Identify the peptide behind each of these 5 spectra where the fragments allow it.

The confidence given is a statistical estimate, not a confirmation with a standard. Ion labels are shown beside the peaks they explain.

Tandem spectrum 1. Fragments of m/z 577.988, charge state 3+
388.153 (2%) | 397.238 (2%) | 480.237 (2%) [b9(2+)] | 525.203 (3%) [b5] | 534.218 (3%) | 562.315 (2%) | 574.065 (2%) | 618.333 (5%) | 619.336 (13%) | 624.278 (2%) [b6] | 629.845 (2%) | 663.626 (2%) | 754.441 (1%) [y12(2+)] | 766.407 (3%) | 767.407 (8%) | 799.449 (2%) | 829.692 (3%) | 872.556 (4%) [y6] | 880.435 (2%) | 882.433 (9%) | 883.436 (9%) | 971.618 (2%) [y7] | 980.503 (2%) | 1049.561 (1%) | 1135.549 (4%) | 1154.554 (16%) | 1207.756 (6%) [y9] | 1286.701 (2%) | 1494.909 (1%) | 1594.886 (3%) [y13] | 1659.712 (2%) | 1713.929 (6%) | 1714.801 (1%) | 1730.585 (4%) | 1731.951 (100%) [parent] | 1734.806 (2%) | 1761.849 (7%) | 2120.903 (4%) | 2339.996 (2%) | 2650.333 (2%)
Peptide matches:
#1 HSGQDVHVVLKLWK[hydroxyisobutyryl], very low, 20%
#2 HSGQDVHVVLK[hydroxyisobutyryl]LWK, very low, 15%
#3 something else, moderate, 65%
Observed mass: 1730.942 Da

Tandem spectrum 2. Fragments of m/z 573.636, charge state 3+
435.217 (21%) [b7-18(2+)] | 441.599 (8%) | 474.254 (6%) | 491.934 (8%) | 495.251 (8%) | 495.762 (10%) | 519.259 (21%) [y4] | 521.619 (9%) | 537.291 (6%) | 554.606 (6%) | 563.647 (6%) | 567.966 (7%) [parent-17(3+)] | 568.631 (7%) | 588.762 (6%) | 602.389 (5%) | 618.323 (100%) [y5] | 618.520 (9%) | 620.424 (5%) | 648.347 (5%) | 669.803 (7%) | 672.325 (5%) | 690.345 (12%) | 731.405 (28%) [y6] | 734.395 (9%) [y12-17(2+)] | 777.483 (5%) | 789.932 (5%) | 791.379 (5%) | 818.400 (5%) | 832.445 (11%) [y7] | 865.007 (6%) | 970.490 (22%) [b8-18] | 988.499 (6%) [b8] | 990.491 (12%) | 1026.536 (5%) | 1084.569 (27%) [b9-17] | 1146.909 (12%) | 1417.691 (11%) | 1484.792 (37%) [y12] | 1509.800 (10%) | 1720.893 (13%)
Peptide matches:
#1 SFMHIGK[hydroxyisobutyryl]TIVWEGK, low, 40%
#2 something else, low, 60%
Observed mass: 1717.886 Da

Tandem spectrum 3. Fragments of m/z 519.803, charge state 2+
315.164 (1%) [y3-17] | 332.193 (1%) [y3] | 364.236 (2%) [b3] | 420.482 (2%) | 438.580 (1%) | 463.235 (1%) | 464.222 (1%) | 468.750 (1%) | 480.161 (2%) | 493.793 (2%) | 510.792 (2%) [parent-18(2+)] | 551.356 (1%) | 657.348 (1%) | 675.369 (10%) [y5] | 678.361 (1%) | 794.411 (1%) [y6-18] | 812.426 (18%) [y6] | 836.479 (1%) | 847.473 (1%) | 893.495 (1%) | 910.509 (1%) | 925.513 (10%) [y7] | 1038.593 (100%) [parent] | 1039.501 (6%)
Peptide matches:
#1 ILHK[hydroxyisobutyryl]EQGK, moderate, 80%
#2 something else, very low, 20%
Observed mass: 1037.591 Da

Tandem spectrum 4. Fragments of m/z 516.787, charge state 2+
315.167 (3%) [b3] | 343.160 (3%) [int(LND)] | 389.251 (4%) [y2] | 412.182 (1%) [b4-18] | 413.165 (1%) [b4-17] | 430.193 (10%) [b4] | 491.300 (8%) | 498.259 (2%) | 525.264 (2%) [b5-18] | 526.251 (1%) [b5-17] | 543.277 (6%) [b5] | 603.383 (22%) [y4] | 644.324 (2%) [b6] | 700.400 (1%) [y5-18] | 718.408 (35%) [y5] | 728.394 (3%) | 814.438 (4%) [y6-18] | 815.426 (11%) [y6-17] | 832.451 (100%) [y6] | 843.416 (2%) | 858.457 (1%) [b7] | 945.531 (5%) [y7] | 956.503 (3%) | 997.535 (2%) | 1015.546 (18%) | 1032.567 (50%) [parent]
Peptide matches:
#1 SLNDITK[hydroxyisobutyryl]R, high, 90%
Calculated mass: 1031.5611 Da | Share of listed intensity explained: 87% | Backbone bonds with an ion: 7 of 7 | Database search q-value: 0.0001 | Protein: ATP synthase peripheral stalk subunit OSCP, mitochondrial (Atp5po, Q9DB20) | Observed mass: 1031.559 Da

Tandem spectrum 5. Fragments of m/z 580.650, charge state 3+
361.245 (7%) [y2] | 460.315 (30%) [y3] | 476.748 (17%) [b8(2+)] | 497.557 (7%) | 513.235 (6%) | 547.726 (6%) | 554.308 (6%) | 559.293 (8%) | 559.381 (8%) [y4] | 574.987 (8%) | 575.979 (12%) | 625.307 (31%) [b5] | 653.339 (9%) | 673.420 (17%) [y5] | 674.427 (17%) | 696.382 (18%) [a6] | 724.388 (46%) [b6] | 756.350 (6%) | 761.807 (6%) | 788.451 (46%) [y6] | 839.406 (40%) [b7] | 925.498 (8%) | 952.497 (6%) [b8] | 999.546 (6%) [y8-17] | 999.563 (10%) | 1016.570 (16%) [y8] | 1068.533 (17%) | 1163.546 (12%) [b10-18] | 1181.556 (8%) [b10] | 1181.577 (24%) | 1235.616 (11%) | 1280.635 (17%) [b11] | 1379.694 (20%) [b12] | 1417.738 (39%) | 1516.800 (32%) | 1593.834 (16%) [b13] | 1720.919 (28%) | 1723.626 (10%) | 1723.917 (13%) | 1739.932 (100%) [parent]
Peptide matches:
#1 LHNM[Oxidation]IVDLDNVVK[hydroxyisobutyryl]K, high, 90%
Calculated mass: 1738.9288 Da | Share of listed intensity explained: 62% | Backbone bonds with an ion: 9 of 13 | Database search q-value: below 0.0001 | Protein: MICOS complex subunit Mic60 (Immt, Q8CAQ8) | Observed mass: 1738.928 Da

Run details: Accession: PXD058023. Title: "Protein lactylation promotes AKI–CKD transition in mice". The sample is from Mus musculus. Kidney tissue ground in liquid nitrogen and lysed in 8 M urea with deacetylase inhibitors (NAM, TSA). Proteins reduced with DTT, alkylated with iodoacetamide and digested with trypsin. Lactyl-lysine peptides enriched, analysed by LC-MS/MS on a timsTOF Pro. Digestion of the proteins employed trypsin. The peptides were measured on timsTOF Pro. The peak lists were processed by MaxQuant, which moves fragments of known charge to their 1+ m/z.